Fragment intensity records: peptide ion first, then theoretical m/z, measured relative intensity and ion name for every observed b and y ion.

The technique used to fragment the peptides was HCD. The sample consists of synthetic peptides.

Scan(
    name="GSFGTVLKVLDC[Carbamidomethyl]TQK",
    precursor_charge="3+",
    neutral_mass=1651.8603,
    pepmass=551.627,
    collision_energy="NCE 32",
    masses=[145.061, 147.113, 275.171, 292.129, 349.151, 376.219, 382.684, 496.266, 536.250, 552.808, 602.342, 651.277, 652.866, 662.351, 681.376, 754.911, 764.361, 863.429, 889.514, 991.524, 1104.608],
    heights=[20, 11, 6, 2, 3, 8, 2, 19, 40, 25, 19, 41, 29, 2, 100, 48, 51, 59, 5, 30, 16],
    ion=["b2", "y1", "y2", "b3", "b4", "y3", "y6(2+)", "y8(2+)", "y4", "y9(2+)", "y10(2+)", "y5", "y11(2+)", "b7", "y12(2+)", "y13(2+)", "y6", "y7", "b9", "y8", "y9"]
)

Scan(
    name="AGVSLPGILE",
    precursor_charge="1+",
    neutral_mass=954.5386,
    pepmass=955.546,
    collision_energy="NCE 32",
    masses=[228.134, 261.145, 315.166, 374.229, 428.250, 528.303, 582.325, 641.387, 695.409],
    heights=[3, 7, 6, 1, 6, 100, 6, 6, 5],
    ion=["b3", "y2", "b4", "y3", "b5", "y5", "b7", "y6", "b8"]
)

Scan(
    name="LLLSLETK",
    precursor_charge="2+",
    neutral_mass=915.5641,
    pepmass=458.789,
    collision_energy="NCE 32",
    masses=[147.113, 227.175, 248.160, 340.259, 377.203, 490.287, 577.319, 690.403, 803.487],
    heights=[6, 44, 37, 1, 13, 13, 44, 100, 19],
    ion=["y1", "b2", "y2", "b3", "y3", "y4", "y5", "y6", "y7"]
)

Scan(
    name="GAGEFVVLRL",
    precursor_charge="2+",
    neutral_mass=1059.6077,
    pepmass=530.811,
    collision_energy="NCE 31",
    masses=[129.066, 132.102, 186.087, 288.203, 315.130, 373.750, 401.287, 462.198, 465.264, 466.782, 500.355, 502.300, 561.267, 599.424, 746.492, 773.419, 875.535, 929.520, 932.556],
    heights=[65, 27, 23, 15, 21, 4, 24, 7, 3, 12, 76, 5, 6, 74, 100, 12, 57, 25, 100],
    ion=["b2", "y1", "b3", "y2", "b4", "y6(2+)", "y3", "b5", "b9(2+)", "y8(2+)", "y4", "y9(2+)", "b6", "y5", "y6", "b8", "y7", "b9", "y8"]
)

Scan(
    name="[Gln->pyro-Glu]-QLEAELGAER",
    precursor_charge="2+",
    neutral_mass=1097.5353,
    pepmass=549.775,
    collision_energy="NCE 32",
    masses=[175.119, 225.123, 273.156, 304.162, 354.166, 375.199, 425.203, 432.220, 545.304, 554.246, 667.330, 674.347, 724.351, 745.384, 874.427],
    heights=[18, 31, 2, 9, 59, 10, 33, 100, 86, 11, 1, 42, 3, 32, 4],
    ion=["y1", "b2", "y5(2+)", "y2", "b3", "y3", "b4", "y4", "y5", "b5", "b6", "y6", "b7", "y7", "y8"]
)

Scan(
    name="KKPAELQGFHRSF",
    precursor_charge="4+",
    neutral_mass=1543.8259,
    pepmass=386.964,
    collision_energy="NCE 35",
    masses=[129.102, 166.086, 223.143, 253.118, 257.197, 273.643, 334.211, 347.177, 375.688, 398.240, 409.219, 425.287, 430.219, 439.717, 472.918, 496.259, 546.278, 554.330, 560.780, 596.299, 644.825, 693.347, 750.368, 878.427, 991.511],
    heights=[47, 16, 3, 10, 6, 58, 11, 16, 35, 6, 68, 2, 8, 18, 3, 24, 100, 6, 5, 6, 8, 21, 76, 16, 3],
    ion=["b2(2+)", "y1", "b6(3+)", "y2", "b2", "y4(2+)", "b6(2+)", "y5(2+)", "y6(2+)", "b7(2+)", "y3", "b4", "y11(3+)", "y7(2+)", "y12(3+)", "y8(2+)", "y4", "b5", "y9(2+)", "y10(2+)", "y11(2+)", "y5", "y6", "y7", "y8"]
)

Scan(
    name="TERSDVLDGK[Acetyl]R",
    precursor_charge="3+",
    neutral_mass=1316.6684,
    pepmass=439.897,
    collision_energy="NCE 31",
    masses=[175.119, 201.627, 231.098, 259.140, 295.132, 315.682, 345.224, 402.246, 517.273, 544.296, 589.258, 608.818, 630.357, 688.326, 801.410],
    heights=[10, 2, 1, 2, 11, 2, 2, 57, 94, 3, 100, 3, 24, 72, 4],
    ion=["y1", "y3(2+)", "b2", "y4(2+)", "b5(2+)", "y5(2+)", "y2", "y3", "y4", "y9(2+)", "b5", "y10(2+)", "y5", "b6", "b7"]
)

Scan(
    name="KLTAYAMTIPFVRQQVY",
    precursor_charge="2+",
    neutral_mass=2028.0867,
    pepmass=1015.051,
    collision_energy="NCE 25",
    masses=[182.081, 242.186, 343.234, 414.271, 537.267, 577.334, 648.372, 693.368, 779.412, 792.436, 874.979, 880.460, 924.514, 939.505, 993.544, 1036.557, 1149.641, 1250.689, 1336.733, 1381.730, 1452.767],
    heights=[2, 3, 3, 6, 2, 14, 13, 15, 17, 3, 14, 14, 59, 2, 56, 100, 15, 14, 3, 10, 6],
    ion=["y1", "b2", "b3", "b4", "y4", "b5", "b6", "y5", "b7", "y6", "b15(2+)", "b8", "b16(2+)", "y7", "b9", "y8", "y9", "y10", "b12", "y11", "y12"]
)